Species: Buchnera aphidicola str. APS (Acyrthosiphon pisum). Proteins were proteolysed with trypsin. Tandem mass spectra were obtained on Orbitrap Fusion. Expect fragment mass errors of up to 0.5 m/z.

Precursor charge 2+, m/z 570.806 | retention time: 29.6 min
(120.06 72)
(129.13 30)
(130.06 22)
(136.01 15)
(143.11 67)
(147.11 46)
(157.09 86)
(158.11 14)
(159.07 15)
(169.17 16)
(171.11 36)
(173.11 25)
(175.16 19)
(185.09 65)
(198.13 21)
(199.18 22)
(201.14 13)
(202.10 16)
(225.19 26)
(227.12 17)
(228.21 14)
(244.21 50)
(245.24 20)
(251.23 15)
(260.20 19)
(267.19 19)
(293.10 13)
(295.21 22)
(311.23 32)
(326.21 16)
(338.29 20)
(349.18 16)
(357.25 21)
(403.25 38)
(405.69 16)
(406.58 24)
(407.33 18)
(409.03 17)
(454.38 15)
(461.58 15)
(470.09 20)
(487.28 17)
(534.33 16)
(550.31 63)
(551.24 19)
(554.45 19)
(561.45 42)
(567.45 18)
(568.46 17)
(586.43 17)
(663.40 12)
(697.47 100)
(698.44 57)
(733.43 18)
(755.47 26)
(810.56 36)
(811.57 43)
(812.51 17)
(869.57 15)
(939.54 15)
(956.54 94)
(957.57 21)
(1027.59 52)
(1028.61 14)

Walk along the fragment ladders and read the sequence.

At charge 2+, a precursor m/z of 570.806 gives a neutral mass of 1139.597 Da.

y ions in order from the C-terminus, measured from water plus a proton (19.018):
y1 147.11: +128.09 = K/Q
y2 260.20: +113.09 = L/I
y3 407.33: +147.13 = F
y4 554.45: +147.12 = F
y6 755.47: +201.02 = possibly N + S (order not shown)
y7 869.57: +114.10 = N
y8 956.54: +86.97 = S
y9 1027.59: +71.05 = A
Step from the final y ion to the whole peptide (MH+): 113.01 = L/I

From these steps alone: LASN{201.02}FFL(K/Q). Any L could be I.

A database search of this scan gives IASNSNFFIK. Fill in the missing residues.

201.02 = SN (calculated 201.075)
The peptide's calculated mass is 1139.598 Da.

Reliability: near certain
Labelled peaks: imm F 120.06; y1-H2O+ 129.13; y1+ 147.11; a2+ 157.09; b2+ 185.09; a3+ 244.21; y2+ 260.20; y3+ 407.33; y4+ 554.45; y6+ 755.47; y7+ 869.57; y8-NH3+ 939.54; y8+ 956.54; y8+ isotope 957.57; y9+ 1027.59; y9+ isotope 1028.61